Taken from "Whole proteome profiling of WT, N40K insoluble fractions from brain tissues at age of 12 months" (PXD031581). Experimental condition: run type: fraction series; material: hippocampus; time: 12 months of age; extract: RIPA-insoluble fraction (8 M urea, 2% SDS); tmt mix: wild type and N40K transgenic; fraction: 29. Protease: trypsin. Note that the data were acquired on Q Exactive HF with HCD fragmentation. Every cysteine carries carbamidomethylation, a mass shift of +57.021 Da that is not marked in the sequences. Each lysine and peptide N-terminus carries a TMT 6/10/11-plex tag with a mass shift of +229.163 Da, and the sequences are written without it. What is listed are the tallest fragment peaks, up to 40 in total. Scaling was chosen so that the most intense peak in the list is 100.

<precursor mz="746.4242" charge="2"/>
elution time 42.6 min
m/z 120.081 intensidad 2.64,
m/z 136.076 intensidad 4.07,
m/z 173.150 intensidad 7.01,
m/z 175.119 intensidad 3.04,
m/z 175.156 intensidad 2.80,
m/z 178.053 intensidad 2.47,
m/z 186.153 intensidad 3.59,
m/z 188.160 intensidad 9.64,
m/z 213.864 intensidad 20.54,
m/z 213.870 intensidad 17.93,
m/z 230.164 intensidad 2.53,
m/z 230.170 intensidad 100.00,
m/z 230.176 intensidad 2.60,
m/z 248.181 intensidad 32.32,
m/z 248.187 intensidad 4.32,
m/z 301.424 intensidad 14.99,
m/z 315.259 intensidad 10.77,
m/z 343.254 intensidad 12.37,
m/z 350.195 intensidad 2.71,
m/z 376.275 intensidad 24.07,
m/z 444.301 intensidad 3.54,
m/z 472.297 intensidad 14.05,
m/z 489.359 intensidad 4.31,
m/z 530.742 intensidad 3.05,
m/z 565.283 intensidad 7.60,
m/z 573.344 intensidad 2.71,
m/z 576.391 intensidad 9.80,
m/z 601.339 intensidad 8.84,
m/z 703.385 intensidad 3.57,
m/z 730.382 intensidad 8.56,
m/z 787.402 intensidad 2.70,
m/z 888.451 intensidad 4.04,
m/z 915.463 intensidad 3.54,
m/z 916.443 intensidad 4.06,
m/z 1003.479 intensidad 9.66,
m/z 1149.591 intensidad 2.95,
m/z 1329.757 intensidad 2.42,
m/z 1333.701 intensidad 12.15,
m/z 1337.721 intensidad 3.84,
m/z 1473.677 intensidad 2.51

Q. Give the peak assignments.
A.
376.28	y1 +K
489.36	y2 +L
576.39	y3 +S
1149.59	y8
343.25	b1 +L
472.30	b2 +E
601.34	b3 +E
730.38	b4 +E
787.40	b5 +G
916.44	b6 +Q(deam)
1003.48	b7 +S
315.26	a1
444.30	a2
573.34	a3
888.45	a6
230.17	whole tag

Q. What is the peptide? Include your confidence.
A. LEEEGQ(deam)SLK [98%]

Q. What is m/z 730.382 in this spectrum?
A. That's b4 at m/z 730.382, in other words the first 4 residues (LEEE), charge 1+.